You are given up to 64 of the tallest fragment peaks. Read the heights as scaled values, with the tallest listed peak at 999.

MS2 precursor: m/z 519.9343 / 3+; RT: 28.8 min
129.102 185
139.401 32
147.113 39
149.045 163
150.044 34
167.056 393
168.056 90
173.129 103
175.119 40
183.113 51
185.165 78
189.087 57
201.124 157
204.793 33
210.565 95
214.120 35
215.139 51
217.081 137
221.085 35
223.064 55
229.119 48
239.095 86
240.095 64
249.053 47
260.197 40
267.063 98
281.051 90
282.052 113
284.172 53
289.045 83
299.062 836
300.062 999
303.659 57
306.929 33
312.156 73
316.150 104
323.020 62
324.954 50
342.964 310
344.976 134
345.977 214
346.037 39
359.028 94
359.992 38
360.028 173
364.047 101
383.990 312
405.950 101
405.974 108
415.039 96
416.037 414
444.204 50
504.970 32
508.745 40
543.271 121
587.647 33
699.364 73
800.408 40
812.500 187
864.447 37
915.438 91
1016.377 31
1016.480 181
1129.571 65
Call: LSEVITDTGVVC(cam)HK
Confidence: 90%
Modifications: carbamidomethylation on C12
Formula: C66H112N18O23S
Theoretical neutral mass: 1556.7868 Da
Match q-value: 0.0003
Taxon: Mus musculus
Measured neutral mass: 1556.781 Da
Fragment annotation: y1-H2O 129.102 | y9 1016.480 | b2 201.124 | y4 543.271 | a2 173.129 | y8 915.438 | b3-H2O 312.156 | y6 699.364 | y10 1129.571 | y2 284.172 | b2-H2O 183.113 | y3 444.204 | y9^2+ 508.745 | y7 800.408 | y1 147.113

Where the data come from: Sample origin: Mus musculus. N2a lysate (1% NP-40) immunoprecipitated with anti-PLA2G6 or IgG on protein G beads; in-gel trypsin digestion; EASY nLC-1200 with 60 min gradient; Q Exactive HF-X, DDA top-20 HCD; Proteome Discoverer search. Sample details: strain: N2a; material: cell lysate; treatment: PLA2G6 antibody pull-down; medium: DMEM with 10% fetal bovine serum; extract: co-immunoprecipitation, in-gel trypsin digest. Protein digestion was performed with trypsin. Fragmented by HCD.